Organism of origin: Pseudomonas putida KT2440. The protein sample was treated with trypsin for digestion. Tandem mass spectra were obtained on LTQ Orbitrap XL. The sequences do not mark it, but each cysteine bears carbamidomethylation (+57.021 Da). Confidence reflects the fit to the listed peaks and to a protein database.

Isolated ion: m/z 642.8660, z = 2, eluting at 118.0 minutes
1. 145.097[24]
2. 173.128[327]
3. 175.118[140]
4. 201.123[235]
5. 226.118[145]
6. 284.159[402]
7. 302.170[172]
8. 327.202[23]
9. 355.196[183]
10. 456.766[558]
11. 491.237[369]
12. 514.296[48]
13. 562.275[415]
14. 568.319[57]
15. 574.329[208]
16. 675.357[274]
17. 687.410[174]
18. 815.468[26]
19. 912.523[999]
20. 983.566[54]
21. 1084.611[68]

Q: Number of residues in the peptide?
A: The peptide is 13 residues long.

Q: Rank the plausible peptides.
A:
  SLTAPQLGSAAIR, 99%

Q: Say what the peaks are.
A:
ion	m/z
y1	175.118
y6	574.329
y7	687.410
y8	815.468
y9	912.523
y9^2+	456.766
y10	983.566
y11	1084.611
b2	201.123
b3	302.170
b3-H2O	284.159
b4-H2O	355.196
a2	173.128
PQ internal	226.118